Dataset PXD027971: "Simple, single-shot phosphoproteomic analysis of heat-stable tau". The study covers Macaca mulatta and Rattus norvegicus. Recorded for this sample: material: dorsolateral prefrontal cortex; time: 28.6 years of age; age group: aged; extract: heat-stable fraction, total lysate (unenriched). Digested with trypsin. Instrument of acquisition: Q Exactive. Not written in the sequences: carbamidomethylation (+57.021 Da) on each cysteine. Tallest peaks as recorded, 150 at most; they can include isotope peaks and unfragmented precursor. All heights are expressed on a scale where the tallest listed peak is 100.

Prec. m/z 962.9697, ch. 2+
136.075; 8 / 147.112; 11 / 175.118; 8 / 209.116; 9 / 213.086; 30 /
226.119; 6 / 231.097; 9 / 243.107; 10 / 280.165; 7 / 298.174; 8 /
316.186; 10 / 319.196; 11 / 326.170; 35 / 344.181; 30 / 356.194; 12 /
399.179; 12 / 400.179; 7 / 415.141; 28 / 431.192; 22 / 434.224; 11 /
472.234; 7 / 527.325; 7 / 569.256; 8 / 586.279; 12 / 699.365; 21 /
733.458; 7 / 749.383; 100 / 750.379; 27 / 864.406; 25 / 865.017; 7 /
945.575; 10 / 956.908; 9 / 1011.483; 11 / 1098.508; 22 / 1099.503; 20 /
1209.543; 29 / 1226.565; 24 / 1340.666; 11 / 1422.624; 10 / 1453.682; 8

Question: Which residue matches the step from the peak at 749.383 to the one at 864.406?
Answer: Measured gap 115.023 versus residue mass 115.027: a match to aspartate (D).

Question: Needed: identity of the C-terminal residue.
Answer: Lysine [K].

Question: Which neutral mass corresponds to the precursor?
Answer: The neutral mass is 1923.925 Da, from (m/z − 1.00728) × 2.

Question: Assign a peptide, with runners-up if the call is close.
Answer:
1. [Acetyl]-STIQNLQSFDPFADATK, 0.99

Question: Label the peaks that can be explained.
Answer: 147.112: y1 | 213.086: b2-H2O | 231.097: b2 | 243.107: internal QN | 316.186: a3 | 319.196: y3 | 326.170: b3-H2O | 344.181: b3 | 356.194: internal IQN | 431.192: internal DPFA | 434.224: y4 | 472.234: b4 | 569.256: b5-NH3 | 586.279: b5 | 699.365: b6 | 749.383: y7 | 750.379: y7 isotope | 864.406: y8 | 1011.483: y9 | 1098.508: y10 | 1099.503: y10 isotope | 1209.543: y11-NH3 | 1226.565: y11 | 1453.682: y13

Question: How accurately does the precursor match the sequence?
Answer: Theoretical m/z = 962.9680, thus error = +1.8 ppm.

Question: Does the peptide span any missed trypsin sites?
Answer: Zero missed sites.

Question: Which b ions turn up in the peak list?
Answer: b2, b3, b4, b5 and b6.